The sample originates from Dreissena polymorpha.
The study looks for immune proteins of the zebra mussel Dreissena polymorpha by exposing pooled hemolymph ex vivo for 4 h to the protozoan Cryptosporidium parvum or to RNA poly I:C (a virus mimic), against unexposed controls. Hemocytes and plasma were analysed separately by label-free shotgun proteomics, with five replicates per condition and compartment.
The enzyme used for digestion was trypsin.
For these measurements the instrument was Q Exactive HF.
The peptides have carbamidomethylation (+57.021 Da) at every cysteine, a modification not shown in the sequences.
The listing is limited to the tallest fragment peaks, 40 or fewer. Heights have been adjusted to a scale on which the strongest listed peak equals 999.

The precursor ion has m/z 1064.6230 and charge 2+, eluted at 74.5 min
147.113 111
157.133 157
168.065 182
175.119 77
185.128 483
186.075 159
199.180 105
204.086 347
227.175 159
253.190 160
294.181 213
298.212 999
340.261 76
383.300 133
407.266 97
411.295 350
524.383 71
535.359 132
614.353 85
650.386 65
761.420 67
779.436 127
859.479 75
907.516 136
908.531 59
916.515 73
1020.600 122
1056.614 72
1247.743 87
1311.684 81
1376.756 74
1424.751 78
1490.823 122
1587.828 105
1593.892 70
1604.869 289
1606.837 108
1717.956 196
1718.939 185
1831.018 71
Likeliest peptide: ALLLLNNENILKEDKIFK
Confidence in the match: almost certain, 99%
Mods: none
Chemical formula: C98H166N24O28
Bonds covered: 15 of 17
Protein match: Uncharacterized protein (DPMN_187041, A0A9D4I8P9)
Location: 580-597
Organism: Dreissena polymorpha
Observed mass: 2127.231 Da
Labelled peaks: 147.113: y1, 157.133: a2, 185.128: b2, 199.180: internal LL-CO, 227.175: internal LL, 294.181: y2, 298.212: b3, 340.261: internal LLL, 383.300: a4, 407.266: y3, 411.295: b4, 524.383: b5, 535.359: y4, 650.386: y5, 761.420: y6-H2O, 779.436: y6, 859.479: y14++, 907.516: y7, 1020.600: y8, 1247.743: y10, 1376.756: y11, 1490.823: y12, 1587.828: y13-NH3, 1593.892: b14, 1604.869: y13, 1717.956: y14, 1831.018: y15